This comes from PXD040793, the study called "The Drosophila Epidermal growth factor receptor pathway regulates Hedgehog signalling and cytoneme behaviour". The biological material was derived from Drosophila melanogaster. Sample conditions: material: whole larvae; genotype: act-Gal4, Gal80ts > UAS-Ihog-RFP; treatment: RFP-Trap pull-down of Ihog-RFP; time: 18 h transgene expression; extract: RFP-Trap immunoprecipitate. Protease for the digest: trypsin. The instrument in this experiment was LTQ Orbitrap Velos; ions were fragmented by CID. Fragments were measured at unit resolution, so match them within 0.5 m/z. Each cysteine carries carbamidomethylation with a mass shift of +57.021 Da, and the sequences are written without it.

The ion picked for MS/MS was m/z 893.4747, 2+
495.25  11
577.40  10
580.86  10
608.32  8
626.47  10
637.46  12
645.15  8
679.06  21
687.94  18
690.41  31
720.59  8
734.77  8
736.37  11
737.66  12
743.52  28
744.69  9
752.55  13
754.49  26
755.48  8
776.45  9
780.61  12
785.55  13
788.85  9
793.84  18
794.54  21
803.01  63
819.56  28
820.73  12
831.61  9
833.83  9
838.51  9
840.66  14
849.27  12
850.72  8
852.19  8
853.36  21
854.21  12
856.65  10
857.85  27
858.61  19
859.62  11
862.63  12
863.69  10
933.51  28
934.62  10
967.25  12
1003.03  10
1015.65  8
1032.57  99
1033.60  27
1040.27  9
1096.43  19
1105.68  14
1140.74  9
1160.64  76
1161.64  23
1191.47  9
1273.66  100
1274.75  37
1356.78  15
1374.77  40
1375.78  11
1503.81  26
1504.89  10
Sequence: IVNHLIENVQLTETY
Assignment confidence: high, 99%
Modifications: none
Elemental formula: C80H128N20O26
Error: +2.2 ppm
Explained intensity: 61%
Backbone bonds with an ion: 10 of 14
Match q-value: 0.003
Neutral mass: 1784.935 Da
Cleavage: one end was not made by the enzyme
Order not shown by the fragments: I1-L5
Labelled peaks: [(577.40, "b5"), (608.32, "y5-H2O"), (690.41, "b6"), (736.37, "y6-H2O"), (754.49, "y6"), (755.48, "y6 isotope"), (803.01, "b14++"), (819.56, "b7"), (820.73, "b7 isotope"), (853.36, "y7"), (854.21, "y7 isotope"), (933.51, "b8"), (934.62, "b8 isotope"), (1032.57, "b9"), (1033.60, "b9 isotope"), (1096.43, "y9"), (1160.64, "b10"), (1161.64, "b10 isotope"), (1273.66, "b11"), (1274.75, "b11 isotope"), (1356.78, "b12-H2O"), (1374.77, "b12"), (1375.78, "b12 isotope"), (1503.81, "b13"), (1504.89, "b13 isotope")]